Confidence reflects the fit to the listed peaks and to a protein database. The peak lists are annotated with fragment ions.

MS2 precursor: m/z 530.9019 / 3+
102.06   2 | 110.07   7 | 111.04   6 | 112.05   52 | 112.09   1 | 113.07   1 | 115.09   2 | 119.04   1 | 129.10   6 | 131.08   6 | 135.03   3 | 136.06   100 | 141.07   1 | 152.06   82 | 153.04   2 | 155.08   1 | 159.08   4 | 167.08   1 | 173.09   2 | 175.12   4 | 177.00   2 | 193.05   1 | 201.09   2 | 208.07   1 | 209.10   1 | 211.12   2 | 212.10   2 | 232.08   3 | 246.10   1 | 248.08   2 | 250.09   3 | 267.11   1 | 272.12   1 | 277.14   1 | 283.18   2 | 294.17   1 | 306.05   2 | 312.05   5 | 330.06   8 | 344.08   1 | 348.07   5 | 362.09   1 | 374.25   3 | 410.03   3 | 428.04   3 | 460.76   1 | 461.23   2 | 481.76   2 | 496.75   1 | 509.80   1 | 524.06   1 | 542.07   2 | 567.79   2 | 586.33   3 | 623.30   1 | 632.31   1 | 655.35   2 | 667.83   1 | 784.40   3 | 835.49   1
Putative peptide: none found

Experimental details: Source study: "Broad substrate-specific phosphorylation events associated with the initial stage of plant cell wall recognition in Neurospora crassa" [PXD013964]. The sample under study is from Neurospora crassa. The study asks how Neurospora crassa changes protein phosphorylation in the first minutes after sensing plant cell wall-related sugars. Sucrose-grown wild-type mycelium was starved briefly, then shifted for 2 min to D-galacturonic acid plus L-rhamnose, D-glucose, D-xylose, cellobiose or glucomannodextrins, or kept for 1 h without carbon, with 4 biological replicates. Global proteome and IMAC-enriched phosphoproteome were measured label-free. Sample details: strain: FGSC 2489; genotype: wild type; medium: Vogel's salts, pre-grown on 2% sucrose; treatment: D-xylose; dose: 2 mM; time: 2 minute; extract: IMAC phosphopeptide enrichment. The data come from Q Exactive.